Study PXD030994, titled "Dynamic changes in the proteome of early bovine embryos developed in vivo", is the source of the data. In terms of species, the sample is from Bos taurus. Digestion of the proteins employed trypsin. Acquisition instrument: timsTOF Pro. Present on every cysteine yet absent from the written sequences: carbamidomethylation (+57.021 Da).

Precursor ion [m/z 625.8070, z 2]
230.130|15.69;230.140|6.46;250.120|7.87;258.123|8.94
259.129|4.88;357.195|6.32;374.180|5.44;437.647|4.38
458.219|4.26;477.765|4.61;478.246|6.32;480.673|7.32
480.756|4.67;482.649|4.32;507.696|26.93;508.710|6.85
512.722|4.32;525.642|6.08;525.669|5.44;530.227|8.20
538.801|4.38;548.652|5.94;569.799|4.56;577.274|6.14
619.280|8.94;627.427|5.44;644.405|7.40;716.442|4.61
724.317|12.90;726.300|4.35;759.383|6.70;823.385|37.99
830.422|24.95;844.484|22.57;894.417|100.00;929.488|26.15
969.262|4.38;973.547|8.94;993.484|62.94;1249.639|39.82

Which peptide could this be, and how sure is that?
AWVAVM[+15.9949]TEAEK (99%)

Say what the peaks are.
[(577.274, "y5"), (724.317, "y6"), (823.385, "y7"), (894.417, "y8"), (993.484, "y9"), (258.123, "b2"), (357.195, "b3"), (259.129, "y2-NH3"), (458.219, "y4-H2O"), (759.383, "y7-CH4SO"), (830.422, "y8-CH4SO"), (929.488, "y9-CH4SO"), (230.130, "a2")]